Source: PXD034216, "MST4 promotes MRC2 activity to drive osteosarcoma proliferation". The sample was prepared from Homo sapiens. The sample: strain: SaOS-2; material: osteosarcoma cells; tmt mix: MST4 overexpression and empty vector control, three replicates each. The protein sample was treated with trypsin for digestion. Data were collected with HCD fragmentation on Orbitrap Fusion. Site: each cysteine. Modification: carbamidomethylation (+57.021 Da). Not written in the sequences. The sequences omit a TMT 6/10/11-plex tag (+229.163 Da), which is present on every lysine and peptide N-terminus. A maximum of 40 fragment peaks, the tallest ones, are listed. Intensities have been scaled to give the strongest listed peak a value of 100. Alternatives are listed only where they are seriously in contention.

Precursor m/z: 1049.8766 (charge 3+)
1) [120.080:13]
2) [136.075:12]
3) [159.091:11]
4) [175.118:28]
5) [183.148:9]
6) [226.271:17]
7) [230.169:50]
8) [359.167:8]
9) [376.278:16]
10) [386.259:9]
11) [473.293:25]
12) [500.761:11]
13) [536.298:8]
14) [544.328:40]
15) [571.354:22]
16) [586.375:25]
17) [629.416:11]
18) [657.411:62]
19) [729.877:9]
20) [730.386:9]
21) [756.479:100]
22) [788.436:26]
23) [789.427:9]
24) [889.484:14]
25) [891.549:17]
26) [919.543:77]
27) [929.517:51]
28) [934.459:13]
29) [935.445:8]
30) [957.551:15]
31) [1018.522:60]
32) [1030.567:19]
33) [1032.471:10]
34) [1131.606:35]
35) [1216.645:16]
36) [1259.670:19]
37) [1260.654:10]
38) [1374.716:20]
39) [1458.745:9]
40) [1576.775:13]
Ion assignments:
mz,ion
120.080,imm F
159.091,imm W
175.118,y1+
230.169,intact tag
473.293,b3+
571.354,y5+
586.375,b4+
788.436,b6+
889.484,b7+
929.517,y8+
1018.522,b8+
1030.567,y9+
1131.606,b9+
1216.645,y10+
1259.670,b10+
1374.716,y12+
1458.745,b12+
1576.775,y14+
Assignment: SGVISDTELQQALSN(deam)GTWTPFNPVTVR
Probability correct: 95%
Modified residues: deamidation on N15
Calculated mass: 3146.6087 Da
Mass error: -0.2 ppm
Bond coverage: 15 of 26
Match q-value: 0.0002
Source protein: Programmed cell death protein 6 (PDCD6, O75340)
Residues: 40-66
Species: Homo sapiens
Measured neutral mass: 3146.608 Da
Residues whose order the peaks leave open: S1-V3, S5-D6, Q11-A12, S14-N15, G16-T17, P20-N22, P23-V26